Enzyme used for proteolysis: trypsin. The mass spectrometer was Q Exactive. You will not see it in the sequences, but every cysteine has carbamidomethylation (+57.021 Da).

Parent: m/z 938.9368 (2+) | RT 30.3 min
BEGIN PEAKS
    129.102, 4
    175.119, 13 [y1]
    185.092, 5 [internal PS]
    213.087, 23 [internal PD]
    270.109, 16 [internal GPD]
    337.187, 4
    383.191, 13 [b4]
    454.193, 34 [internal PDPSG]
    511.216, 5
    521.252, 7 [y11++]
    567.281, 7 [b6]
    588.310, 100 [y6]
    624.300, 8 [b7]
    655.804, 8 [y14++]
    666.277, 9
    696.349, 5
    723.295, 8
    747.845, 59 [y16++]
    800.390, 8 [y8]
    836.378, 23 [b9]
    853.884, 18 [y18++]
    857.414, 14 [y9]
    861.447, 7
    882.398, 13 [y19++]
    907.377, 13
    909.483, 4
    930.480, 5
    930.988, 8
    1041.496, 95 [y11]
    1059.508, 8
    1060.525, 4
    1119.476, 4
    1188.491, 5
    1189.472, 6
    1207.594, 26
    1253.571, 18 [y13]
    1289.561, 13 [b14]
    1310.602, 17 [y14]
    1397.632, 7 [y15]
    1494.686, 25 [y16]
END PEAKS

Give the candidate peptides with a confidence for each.
LGPDPSGPDPSGPDPSGTAR (prob. 0.99)

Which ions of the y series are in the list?
y1, y6, y8, y9, y11, y13, y14, y15, y16, y18 and y19.

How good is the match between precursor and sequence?
The calculated m/z comes out at 938.9372, for an error of -0.4 ppm.